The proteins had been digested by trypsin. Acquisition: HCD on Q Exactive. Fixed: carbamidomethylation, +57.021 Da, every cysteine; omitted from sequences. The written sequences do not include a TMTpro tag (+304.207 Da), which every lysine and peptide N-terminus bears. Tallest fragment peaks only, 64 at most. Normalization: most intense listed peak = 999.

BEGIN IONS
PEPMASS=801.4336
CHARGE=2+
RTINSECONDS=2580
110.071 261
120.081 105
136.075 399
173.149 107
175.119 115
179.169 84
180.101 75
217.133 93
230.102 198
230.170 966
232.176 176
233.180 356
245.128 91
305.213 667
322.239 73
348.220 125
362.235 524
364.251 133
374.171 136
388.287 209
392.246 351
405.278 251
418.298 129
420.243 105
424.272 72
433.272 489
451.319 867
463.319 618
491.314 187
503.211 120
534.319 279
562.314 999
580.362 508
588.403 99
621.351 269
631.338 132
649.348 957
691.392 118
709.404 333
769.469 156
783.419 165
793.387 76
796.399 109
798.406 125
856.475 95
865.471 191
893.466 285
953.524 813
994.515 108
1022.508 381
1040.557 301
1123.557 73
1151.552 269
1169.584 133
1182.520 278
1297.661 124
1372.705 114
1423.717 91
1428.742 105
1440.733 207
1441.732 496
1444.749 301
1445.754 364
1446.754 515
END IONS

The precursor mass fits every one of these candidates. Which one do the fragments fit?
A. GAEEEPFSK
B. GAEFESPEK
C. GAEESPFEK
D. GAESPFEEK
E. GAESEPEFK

Answer: D
Number of matched b and y ions: 7 for A, 9 for B, 9 for C, 13 for D and 9 for E.

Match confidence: 0.99
Matched peaks: imm(F) 120.081, PF-28 internal 217.133, PF internal 245.128, whole tag 305.213, b(1) 362.235, PFE internal 374.171, a(2) 405.278, b(2) 433.272, y(1) 451.319, PFEE internal 503.211, a(3) 534.319, b(3) 562.314, y(2) 580.362, a(4) 621.351, b(4)-18 631.338, b(4) 649.348, y(3)-18 691.392, y(3) 709.404, y(4) 856.475, a(6) 865.471, b(6) 893.466, y(5) 953.524, a(7) 994.515, b(7) 1022.508, y(6) 1040.557, a(8) 1123.557, b(8) 1151.552